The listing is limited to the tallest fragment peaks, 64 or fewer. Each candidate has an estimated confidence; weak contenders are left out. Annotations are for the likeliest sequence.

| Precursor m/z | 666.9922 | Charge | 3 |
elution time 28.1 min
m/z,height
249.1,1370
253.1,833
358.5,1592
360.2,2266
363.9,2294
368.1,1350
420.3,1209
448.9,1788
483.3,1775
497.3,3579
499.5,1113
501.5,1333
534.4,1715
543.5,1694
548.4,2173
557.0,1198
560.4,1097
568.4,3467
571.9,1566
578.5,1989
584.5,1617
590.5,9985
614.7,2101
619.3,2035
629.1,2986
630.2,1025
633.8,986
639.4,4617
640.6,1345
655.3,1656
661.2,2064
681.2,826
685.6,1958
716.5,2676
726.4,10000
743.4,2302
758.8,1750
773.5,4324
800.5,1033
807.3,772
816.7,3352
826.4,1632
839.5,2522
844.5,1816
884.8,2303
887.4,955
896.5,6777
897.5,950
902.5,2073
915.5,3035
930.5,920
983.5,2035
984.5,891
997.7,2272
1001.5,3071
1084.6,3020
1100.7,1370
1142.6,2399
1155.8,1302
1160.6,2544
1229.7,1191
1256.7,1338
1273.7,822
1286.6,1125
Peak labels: 360.2 -> y3 +GQR, 497.3 -> y4 +H, 568.4 -> y5 +A, 639.4 -> y6 +A, 726.4 -> y7 +S, 363.9 -> y7++, 839.5 -> y8 +L, 420.3 -> y8++, 896.5 -> y9 +G, 448.9 -> y9++, 997.7 -> y10 +T, 499.5 -> y10++, 1084.6 -> y11 +S, 1155.8 -> y12 +A, 578.5 -> y12++, 1256.7 -> y13 +T, 629.1 -> y13++, 685.6 -> y14++ +L, 816.7 -> y16++ +DF, 590.5 -> y17+++ +H, 368.1 -> b3 +TEH, 483.3 -> b4 +D, 743.4 -> b6 +FL, 844.5 -> b7 +T, 915.5 -> b8 +A, 1160.6 -> b11 +STG, 1273.7 -> b12 +L, 681.2 -> b13++ +S, 716.5 -> b14++ +A, 807.3 -> y16-H2O++, 826.4 -> b7-H2O, 1142.6 -> b11-H2O, 571.9 -> b11-H2O++, 661.2 -> precursor-H2O+++, 640.6 -> y6 13C
Peptide: TEHDFLTASTGLSAAHGQR
Certainty: high
Alternatives: none close
Modified residues: none
Molecular formula: C84H131N27O30
Precursor mass error: -0.4 ppm
Intensity explained: 67%
Cleavages seen: 15 of 18
Precursor neutral mass: 1997.955 Da
Order not shown by the fragments: T1-E2, G17-R19

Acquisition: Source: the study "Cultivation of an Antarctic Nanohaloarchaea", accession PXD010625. Recorded for this sample: run type: fraction series; organism: Candidatus Nanohaloarchaeum antarcticus with Halorubrum lacusprofundi (enrichment co-culture); material: cells (whole cell protein extract); extract: SDS-PAGE gel slice, in-gel trypsin digest; fraction: gel slice 175-315 kDa. Protein digestion was performed with trypsin. The instrument was Orbitrap Fusion Lumos. The fragment scans are low resolution (about ±0.5 m/z).